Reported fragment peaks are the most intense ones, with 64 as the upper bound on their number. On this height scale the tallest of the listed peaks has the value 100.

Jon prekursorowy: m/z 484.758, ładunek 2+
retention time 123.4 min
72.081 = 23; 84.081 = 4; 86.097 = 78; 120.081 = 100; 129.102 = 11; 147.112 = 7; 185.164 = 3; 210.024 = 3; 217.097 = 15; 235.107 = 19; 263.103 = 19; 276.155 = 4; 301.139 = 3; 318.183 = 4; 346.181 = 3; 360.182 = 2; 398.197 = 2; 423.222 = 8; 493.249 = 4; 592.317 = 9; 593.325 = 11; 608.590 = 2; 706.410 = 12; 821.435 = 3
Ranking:
  FDLGLFEK [0.99]
Modifications: none | Elemental formula: C47H69N9O13 | Calculated mass: 967.5015 Da | Cleavages seen: 6 of 7 | Organism: Caenorhabditis elegans | Measured neutral mass: 967.501 Da | Order not fixed by the main ion series: G4-L5
Marked peaks:
* 120.081 = imm. F
* 86.097 = imm. L/I
* 235.107 = a2
* 263.103 = b2
* 706.410 = y6
* 129.102 = y1-H2O
* 593.325 = y5
* 423.222 = y3
* 147.112 = y1
* 276.155 = y2
* 84.081 = imm. K-NH3
* 821.435 = y7

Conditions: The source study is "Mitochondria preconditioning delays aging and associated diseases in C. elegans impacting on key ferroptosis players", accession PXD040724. The sample derives from Caenorhabditis elegans. The sample: material: whole worms; extract: tryptic digest of worm lysate. Proteolytic enzyme: trypsin. Instrument | Q Exactive.